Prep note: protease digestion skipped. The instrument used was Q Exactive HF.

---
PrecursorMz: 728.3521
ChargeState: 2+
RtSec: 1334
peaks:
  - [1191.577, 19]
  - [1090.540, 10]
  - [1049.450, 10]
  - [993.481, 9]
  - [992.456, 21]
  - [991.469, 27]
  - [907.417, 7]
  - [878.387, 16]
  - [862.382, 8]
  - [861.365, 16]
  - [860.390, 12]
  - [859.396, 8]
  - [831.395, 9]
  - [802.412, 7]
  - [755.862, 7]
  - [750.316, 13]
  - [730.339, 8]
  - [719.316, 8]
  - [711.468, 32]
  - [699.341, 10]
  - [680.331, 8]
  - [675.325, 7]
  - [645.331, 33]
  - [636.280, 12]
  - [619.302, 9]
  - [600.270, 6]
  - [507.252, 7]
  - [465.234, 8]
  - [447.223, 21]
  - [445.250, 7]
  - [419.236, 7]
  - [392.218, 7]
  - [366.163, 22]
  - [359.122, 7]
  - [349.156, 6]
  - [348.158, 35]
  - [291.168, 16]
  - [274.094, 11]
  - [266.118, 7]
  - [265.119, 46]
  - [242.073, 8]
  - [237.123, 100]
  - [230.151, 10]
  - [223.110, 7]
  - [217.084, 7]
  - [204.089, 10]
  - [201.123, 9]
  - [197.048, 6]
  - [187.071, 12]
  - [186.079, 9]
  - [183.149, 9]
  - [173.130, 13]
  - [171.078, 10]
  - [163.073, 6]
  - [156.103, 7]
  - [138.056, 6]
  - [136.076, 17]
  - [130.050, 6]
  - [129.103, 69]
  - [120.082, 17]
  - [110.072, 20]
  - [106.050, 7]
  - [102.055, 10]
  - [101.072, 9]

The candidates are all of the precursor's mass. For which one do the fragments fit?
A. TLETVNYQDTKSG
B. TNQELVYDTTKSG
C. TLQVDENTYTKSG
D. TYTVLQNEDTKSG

D

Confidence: 99%
Fragment assignments:
163.073,y2
291.168,y3
392.218,y4
636.280,y6
750.316,y7
878.387,y8
991.469,y9
1090.540,y10
1191.577,y11
265.119,b2
366.163,b3
465.234,b4
860.390,y8-H2O
861.365,y8-NH3
348.158,b3-H2O
447.223,b4-H2O
802.412,b7-H2O
237.123,a2
173.130,internal TV-CO
201.123,internal TV
217.084,internal DT
230.151,internal TK
359.122,internal NED
101.072,Imm-Q
102.055,Imm-E
136.076,Imm-Y